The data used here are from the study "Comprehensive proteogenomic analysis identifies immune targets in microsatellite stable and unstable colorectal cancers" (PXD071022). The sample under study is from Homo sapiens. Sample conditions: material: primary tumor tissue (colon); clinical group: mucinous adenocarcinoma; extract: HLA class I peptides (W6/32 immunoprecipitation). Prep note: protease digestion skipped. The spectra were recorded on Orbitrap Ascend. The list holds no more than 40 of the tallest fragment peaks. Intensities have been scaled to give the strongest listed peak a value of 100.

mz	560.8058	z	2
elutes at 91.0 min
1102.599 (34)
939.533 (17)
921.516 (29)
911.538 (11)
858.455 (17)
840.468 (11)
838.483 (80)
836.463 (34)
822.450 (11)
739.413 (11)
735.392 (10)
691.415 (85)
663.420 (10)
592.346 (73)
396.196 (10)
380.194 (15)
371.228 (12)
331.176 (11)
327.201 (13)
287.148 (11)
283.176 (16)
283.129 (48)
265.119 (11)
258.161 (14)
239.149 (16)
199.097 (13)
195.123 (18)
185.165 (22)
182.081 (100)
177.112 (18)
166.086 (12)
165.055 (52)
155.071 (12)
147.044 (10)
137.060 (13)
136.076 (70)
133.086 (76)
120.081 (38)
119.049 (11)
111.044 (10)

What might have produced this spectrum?
* VLLHEVFTY (prob. 0.99)

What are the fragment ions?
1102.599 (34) none
939.533 (17) b8
921.516 (29) b8-H2O
911.538 (11) a8
858.455 (17) none
840.468 (11) none
838.483 (80) b7
836.463 (34) none
822.450 (11) none
739.413 (11) none
735.392 (10) none
691.415 (85) b6
663.420 (10) a6
592.346 (73) b5
396.196 (10) none
380.194 (15) int. LHE
371.228 (12) none
331.176 (11) none
327.201 (13) none
287.148 (11) none
283.176 (16) none
283.129 (48) y2
265.119 (11) y2-H2O
258.161 (14) none
239.149 (16) none
199.097 (13) none
195.123 (18) none
185.165 (22) a2
182.081 (100) y1
177.112 (18) none
166.086 (12) none
165.055 (52) none
155.071 (12) none
147.044 (10) none
137.060 (13) none
136.076 (70) imm Y
133.086 (76) none
120.081 (38) imm F
119.049 (11) none
111.044 (10) none

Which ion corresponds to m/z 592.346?
The signal at m/z 592.346 corresponds to b5, namely the first 5 residues (VLLHE), charge 1+.

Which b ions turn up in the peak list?
b5, b6, b7 and b8.

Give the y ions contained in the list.
y1 and y2.

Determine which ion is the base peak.
The peak at m/z 182.081 is the ion y1, which here means the last residue (Y), charge 1+.